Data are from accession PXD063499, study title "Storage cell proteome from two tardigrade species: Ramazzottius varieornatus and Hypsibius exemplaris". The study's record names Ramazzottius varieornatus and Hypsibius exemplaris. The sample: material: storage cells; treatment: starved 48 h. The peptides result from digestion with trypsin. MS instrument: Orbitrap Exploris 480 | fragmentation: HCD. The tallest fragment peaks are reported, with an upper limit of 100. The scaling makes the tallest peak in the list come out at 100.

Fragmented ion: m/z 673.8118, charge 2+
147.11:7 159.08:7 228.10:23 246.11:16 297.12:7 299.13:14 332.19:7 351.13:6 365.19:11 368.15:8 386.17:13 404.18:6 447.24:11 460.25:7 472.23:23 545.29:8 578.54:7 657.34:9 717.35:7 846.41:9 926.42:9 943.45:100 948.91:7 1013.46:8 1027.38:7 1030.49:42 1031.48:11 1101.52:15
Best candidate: SGTASPEEQQGQK
Estimated probability: 0.99
Alternatives: nothing close
Mods: none | Chemical formula: C53H87N17O24 | Mass error: -1.4 ppm | Explained intensity: 77% | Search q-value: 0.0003 | Protein match: Uncharacterized protein (RvY_05197-1, A0A1D1UU95) | Residues: 5-17 | Protein's organism: Ramazzottius varieornatus | Observed mass: 1345.609 Da | Residues whose order the peaks leave open: S1-T3, E8-Q9, G11-Q12
Peaks accounted for: 147.11 y1, 159.08 int(GT), 228.10 b3-H2O, 246.11 b3, 299.13 b4-H2O, 332.19 y3, 386.17 b5-H2O, 404.18 b5, 460.25 y4, 472.23 y8++, 717.35 y6, 846.41 y7, 926.42 y8-NH3, 943.45 y8, 1013.46 y9-NH3, 1030.49 y9, 1101.52 y10